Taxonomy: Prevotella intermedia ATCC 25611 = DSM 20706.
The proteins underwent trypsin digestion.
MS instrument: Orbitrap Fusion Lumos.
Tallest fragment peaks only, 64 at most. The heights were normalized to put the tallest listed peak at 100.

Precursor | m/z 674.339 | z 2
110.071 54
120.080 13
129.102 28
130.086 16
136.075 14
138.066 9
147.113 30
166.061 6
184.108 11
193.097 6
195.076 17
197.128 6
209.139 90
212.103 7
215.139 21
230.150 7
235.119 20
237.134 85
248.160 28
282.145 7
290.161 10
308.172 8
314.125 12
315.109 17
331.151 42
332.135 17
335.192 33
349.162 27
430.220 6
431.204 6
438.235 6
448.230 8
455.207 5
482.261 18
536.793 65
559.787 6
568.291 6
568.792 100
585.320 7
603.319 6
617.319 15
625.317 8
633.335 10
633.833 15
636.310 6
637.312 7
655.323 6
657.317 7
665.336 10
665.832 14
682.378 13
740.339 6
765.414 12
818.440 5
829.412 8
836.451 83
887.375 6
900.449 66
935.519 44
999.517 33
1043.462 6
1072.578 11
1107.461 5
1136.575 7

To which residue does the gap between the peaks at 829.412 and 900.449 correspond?
The gap amounts to 71.037; the matching residue is alanine (A) at residue mass 71.037.

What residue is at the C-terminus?
Lysine, i.e. K.

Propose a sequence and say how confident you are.
1) NPHVAM[Oxidation]LSFSTK	99%

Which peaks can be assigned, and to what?
568.792 → y10²⁺
209.139 → internal-HV-CO
237.134 → internal-HV
836.451 → y8-CH4SO
900.449 → y8
536.793 → y10-CH4SO²⁺
110.071 → imm(H)
935.519 → y9-CH4SO
331.151 → b3-H2O
335.192 → y3
999.517 → y9
147.113 → y1
248.160 → y2
129.102 → y1-H2O
349.162 → b3
235.119 → internal-PH
482.261 → y4
195.076 → b2-NH3
332.135 → b3-NH3
130.086 → y1-NH3
617.319 → y11²⁺
665.832 → precursor-NH3²⁺
120.080 → imm(F)
682.378 → y6
765.414 → y7-CH4SO
1072.578 → y10-CH4SO
184.108 → a2
665.336 → precursor-H2O²⁺
829.412 → y7
308.172 → internal-HVA
448.230 → b4
212.103 → b2
1136.575 → y10
230.150 → y2-H2O
585.320 → y11-CH4SO²⁺
430.220 → b4-H2O
431.204 → b4-NH3
559.787 → y10-H2O²⁺
455.207 → internal-HVAM[Oxidation]
Likely interfering peptide: EIGYM[Oxidation]NGMYQK, charge 2, m/z 675.30; its peaks: y3 438.235, y6 740.339, y7 887.375, y9 1107.461